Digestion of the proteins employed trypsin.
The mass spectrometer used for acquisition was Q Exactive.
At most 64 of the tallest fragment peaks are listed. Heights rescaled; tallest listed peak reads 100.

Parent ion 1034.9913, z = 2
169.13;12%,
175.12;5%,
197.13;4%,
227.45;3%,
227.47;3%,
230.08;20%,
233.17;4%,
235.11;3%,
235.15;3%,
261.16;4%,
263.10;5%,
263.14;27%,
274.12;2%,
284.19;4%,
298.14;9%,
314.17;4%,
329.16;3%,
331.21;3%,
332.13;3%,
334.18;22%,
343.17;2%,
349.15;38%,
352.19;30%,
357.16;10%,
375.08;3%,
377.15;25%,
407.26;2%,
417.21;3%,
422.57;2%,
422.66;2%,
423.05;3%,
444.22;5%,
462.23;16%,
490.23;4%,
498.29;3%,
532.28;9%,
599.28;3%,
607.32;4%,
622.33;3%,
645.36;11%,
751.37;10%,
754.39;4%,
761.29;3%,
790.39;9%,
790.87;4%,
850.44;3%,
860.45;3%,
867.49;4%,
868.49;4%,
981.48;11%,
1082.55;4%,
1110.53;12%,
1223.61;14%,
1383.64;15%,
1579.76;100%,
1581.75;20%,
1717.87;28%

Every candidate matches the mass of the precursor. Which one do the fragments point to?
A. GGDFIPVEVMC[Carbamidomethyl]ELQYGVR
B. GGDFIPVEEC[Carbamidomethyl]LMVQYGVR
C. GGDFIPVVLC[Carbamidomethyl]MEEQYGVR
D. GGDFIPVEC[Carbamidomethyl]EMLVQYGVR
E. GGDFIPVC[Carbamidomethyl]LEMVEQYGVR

E. Counting the matched b and y ions gives 9 for A, 9 for B, 10 for C, 9 for D and 14 for E.

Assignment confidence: 99%
Fragment annotation:
y1: 175.12
y3: 331.21
y5: 622.33
y6: 751.37
y7: 850.44
y8: 981.48
y9: 1110.53
y10: 1223.61
y11: 1383.64
y13: 1579.76
y13^2: 790.39
b3: 230.08
b4: 377.15
b5: 490.23
a4: 349.15
a5: 462.23
internal PV-CO: 169.13
internal PV: 197.13
internal FI-CO: 233.17
internal DF-CO: 235.11
internal FI: 261.16
internal DF: 263.10
internal C[Carbamidomethyl]L: 274.12
internal PVC[Carbamidomethyl]: 357.16
internal PVC[Carbamidomethyl]LE: 599.28